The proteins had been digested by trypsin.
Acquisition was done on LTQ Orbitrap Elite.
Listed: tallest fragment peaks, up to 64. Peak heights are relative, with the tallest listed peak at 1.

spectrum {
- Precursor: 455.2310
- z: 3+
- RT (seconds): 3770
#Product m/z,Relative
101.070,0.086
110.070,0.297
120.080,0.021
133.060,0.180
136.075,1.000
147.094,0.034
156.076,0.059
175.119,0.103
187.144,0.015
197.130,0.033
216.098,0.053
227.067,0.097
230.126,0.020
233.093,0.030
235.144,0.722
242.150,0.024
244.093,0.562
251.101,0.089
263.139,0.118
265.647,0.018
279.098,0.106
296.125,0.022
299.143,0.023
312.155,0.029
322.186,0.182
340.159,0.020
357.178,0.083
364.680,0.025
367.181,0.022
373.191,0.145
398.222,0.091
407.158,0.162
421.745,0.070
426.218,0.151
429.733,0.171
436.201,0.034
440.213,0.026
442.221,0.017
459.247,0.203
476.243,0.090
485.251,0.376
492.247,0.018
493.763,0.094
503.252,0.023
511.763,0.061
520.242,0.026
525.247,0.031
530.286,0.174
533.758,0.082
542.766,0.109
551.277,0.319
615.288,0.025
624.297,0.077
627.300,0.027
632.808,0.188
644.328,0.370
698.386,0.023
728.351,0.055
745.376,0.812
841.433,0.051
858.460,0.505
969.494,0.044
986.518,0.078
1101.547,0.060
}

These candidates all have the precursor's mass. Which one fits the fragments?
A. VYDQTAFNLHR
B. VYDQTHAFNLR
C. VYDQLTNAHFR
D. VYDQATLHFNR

C
The matched b and y ions number 9 for A, 9 for B, 17 for C and 9 for D.

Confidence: confident
Matched peaks: y1 at 175.119 | y2 at 322.186 | y3 at 459.247 | y3++ at 230.126 | y4 at 530.286 | y4++ at 265.647 | y5 at 644.328 | y6 at 745.376 | y6++ at 373.191 | y7 at 858.460 | y7++ at 429.733 | y8 at 986.518 | y8++ at 493.763 | y9 at 1101.547 | y9++ at 551.277 | y10++ at 632.808 | b2 at 263.139 | y3-NH3 at 442.221 | y5-NH3 at 627.300 | y6-NH3 at 728.351 | y6-NH3++ at 364.680 | y7-NH3 at 841.433 | y8-NH3 at 969.494 | y8-NH3++ at 485.251 | y9-NH3++ at 542.766 | y10-NH3++ at 624.297 | a2 at 235.144 | int TN at 216.098 | int QL at 242.150 | int DQ at 244.093 | int YD-CO at 251.101 | int YD at 279.098 | int DQL at 357.178 | int YDQ at 407.158 | int YDQL at 520.242 | Imm-Q at 101.070 | Imm-H at 110.070 | Imm-F at 120.080 | Imm-Y at 136.075